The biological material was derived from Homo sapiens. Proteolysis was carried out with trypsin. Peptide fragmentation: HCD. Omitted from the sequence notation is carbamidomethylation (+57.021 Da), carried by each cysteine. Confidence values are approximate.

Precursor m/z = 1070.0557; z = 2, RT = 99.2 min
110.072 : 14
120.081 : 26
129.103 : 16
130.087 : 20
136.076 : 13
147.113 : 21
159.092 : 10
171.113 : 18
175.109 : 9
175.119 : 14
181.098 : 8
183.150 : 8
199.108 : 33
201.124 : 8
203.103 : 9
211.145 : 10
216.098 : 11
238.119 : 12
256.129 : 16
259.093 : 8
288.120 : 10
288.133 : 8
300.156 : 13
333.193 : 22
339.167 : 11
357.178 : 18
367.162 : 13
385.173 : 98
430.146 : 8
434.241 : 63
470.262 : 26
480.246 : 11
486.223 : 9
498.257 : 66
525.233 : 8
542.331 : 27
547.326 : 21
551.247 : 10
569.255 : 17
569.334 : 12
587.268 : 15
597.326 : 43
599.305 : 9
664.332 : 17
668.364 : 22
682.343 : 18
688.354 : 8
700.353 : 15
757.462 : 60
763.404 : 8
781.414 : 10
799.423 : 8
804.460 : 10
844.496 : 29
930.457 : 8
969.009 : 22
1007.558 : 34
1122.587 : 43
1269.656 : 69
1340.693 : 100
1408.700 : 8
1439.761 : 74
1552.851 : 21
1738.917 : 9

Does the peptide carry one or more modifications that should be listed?
No modifications to list.

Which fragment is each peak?
147.113 → y1 +K
333.193 → y2 +W
434.241 → y3 +T
547.326 → y4 +I
757.462 → y6 +PL
844.496 → y7 +S
1007.558 → y8 +Y
1122.587 → y9 +D
1269.656 → y10 +F
1340.693 → y11 +A
1439.761 → y12 +V
1552.851 → y13 +I
1738.917 → y15 +GE
969.009 → y17 2+ +PT
203.103 → b2 +TT
300.156 → b3 +P
587.268 → b6 +TGE
700.353 → b7 +I
799.423 → b8 +V
129.103 → y1-H2O
130.087 → y1-NH3
569.255 → b6-H2O
682.343 → b7-H2O
781.414 → b8-H2O
175.109 → a2
171.113 → internal VA
181.098 → internal TP-H2O
183.150 → internal PL-CO
199.108 → internal TP
211.145 → internal PL
238.119 → internal PTG-H2O
256.129 → internal PTG
288.120 → internal TGE
288.133 → internal TW
357.178 → internal TPTG
385.173 → internal PTGE
498.257 → internal PTGEI
597.326 → internal PTGEIV
120.081 → imm. F
136.076 → imm. Y
159.092 → imm. W

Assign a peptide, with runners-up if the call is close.
TTPTGEIVAFDYSPLITWK (confidence 99%)

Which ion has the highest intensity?
The ion observed at m/z 1340.693 is y11. It represents the last 11 residues (AFDYSPLITWK), charge 1+.

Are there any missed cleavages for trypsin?
Missed sites: 0.

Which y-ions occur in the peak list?
y1, y2, y3, y4, y6, y7, y8, y9, y10, y11, y12, y13, y15 and y17.

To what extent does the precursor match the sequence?
Compared with the calculated m/z (1070.0541), the error amounts to +1.5 ppm.